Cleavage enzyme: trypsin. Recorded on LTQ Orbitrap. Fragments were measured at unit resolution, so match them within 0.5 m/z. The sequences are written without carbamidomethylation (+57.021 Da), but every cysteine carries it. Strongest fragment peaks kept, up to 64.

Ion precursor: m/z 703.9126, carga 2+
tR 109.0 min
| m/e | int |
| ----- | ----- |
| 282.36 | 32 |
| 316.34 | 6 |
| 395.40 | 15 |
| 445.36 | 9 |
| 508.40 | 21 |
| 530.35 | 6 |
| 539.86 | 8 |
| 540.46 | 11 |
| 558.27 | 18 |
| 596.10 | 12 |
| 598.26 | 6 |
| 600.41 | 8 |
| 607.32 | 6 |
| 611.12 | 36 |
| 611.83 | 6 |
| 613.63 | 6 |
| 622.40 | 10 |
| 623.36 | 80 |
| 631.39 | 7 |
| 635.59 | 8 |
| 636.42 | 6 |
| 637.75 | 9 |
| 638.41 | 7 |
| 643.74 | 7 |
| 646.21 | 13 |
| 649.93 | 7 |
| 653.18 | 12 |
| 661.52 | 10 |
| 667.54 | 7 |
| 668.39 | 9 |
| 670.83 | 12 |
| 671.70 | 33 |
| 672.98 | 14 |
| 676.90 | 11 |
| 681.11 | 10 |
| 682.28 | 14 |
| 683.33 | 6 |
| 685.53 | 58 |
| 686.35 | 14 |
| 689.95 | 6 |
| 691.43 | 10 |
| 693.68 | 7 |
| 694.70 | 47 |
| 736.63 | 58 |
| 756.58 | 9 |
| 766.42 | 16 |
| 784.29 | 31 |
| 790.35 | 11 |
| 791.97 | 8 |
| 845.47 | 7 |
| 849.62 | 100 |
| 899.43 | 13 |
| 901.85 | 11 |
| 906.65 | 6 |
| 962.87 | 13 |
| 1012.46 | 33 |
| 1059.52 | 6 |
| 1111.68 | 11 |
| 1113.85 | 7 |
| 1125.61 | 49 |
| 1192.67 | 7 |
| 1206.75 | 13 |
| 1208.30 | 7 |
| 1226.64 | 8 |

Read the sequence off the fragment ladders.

The neutral mass is 1405.811 Da for the 2+ precursor at m/z 703.9126.

y series from the C-terminal end, starting value H2O + H+ (19.018):
y 282.36: +263.34 = a gap that this step does not resolve
y 395.40: +113.04 = L/I
y 508.40: +113.00 = L/I
y 623.36: +114.96 = D
y 736.63: +113.27 = L/I
y 849.62: +112.99 = L/I
y 962.87: +113.25 = L/I
y 1206.75: +243.88 = possibly D + E, or F + P, or L/I + M, or M(+15.99) + P
From the last y ion up to MH+: 200.07 = possibly A + E, or L/I + S, or T + V

b series read N-terminus first; origin at a proton (1.007):
b 316.34: +315.33 = possibly E + W
b 445.36: +129.02 = E
b 558.27: +112.91 = L/I
b 784.29: +226.02 = possibly E + P, or L/I + L/I
b 899.43: +115.14 = D
b 1012.46: +113.03 = L/I
b 1125.61: +113.15 = L/I
b 1226.64: +101.03 = T
MH+ - H2O - last b ion: 162.17 = a gap that this step does not resolve

From b 316.34, y 1206.75 and the neutral mass: 115.26 = D

Reading, N- to C-terminus: [200.07 Da]DELLLDLLT[162.17 Da] (unresolved stretches are given as masses). Mass does not tell L from I, so L stands for either.

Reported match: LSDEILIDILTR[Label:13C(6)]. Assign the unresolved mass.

200.07 = LS (calculated 200.116)
162.17 = R[Label:13C(6)] (calculated 162.121)
Total: 1405.812 Da calculated, 1405.811 Da from the precursor.

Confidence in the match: near certain, 99%
Fragment ions: 282.36 y2+, 316.34 b3+, 395.40 y3+, 445.36 b4+, 508.40 y4+, 530.35 a5+, 540.46 b5-H2O+, 558.27 b5+, 623.36 y5+, 694.70 prec-H2O++, 736.63 y6+, 766.42 b7-H2O+, 784.29 b7+, 849.62 y7+, 899.43 b8+, 962.87 y8+, 1012.46 b9+, 1125.61 b10+, 1206.75 y10+, 1226.64 b11+